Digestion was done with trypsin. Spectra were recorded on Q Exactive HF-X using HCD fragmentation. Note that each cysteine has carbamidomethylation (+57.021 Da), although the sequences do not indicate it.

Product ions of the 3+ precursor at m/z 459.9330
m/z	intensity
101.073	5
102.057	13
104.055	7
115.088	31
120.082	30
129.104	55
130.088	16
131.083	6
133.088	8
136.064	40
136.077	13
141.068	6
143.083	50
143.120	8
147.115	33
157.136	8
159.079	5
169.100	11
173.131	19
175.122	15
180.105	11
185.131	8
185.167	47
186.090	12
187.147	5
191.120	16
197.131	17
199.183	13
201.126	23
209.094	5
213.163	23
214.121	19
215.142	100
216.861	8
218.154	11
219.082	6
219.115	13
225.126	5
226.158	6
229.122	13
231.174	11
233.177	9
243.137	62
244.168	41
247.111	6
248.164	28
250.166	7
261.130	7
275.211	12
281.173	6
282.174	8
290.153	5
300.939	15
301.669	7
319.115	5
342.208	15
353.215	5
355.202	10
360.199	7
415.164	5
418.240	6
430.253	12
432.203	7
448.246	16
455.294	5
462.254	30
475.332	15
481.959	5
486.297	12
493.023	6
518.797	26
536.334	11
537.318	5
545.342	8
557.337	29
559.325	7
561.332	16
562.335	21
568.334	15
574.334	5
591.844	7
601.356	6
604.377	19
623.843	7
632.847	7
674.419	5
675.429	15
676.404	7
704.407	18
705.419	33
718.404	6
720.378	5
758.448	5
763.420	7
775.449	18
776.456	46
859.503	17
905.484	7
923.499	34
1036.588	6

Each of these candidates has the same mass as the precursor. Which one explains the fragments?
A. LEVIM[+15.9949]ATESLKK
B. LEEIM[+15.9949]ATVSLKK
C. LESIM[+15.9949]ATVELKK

Answer: A

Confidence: 0.99
Marked peaks: 215.14: a2 | 243.14: b2 | 129.10: y1-H2O | 776.46: y7 | 923.50: y8 | 147.12: y1 | 705.42: y6 | 462.25: y8^2+ | 518.80: y9^2+ | 604.38: y5 | 859.50: y8-CH4SO | 130.09: y1-NH3 | 342.21: b3 | 568.33: y10^2+ | 475.33: y4 | 102.06: Imm-E | 275.21: y2 | 430.25: y8-CH4SO^2+ | 536.33: y10-CH4SO^2+ | 623.84: y11-H2O^2+ | 905.48: y8-H2O | 104.06: Imm-M | 632.85: y11^2+ | 559.33: y10-H2O^2+ | 360.20: internal VIM[+15.9949] | 1036.59: y9 | 225.13: b2-H2O | 455.29: b4 | 758.45: y7-H2O | 353.22: y6^2+